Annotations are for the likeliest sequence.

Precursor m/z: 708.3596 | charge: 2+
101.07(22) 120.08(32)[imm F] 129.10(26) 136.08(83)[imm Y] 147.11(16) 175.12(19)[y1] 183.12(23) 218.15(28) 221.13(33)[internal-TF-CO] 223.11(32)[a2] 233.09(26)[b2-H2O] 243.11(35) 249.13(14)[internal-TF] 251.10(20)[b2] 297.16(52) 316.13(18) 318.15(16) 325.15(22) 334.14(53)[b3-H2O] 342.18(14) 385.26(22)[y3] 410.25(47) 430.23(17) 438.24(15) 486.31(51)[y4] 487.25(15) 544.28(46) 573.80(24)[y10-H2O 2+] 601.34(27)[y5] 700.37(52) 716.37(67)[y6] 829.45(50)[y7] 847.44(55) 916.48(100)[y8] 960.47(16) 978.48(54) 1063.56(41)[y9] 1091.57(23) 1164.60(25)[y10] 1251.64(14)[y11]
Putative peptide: YSTFSIDDTPLR picked at isotope +1 - 90%
Backbone bonds with an ion: 10 of 11; Measured neutral mass: 1414.705 Da (M+1 peak)

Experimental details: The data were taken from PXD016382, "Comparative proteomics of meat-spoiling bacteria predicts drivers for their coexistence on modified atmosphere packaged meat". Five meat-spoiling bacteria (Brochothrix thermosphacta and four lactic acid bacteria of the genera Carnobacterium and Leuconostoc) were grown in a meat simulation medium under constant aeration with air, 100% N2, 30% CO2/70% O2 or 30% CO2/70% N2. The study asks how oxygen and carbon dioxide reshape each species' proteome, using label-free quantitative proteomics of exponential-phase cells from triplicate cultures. Experimental condition: material: bacterial cells; medium: meat simulation medium; time: exponential growth phase. Protein cleavage by trypsin. Note that the data were acquired on Q Exactive HF-X with HCD fragmentation.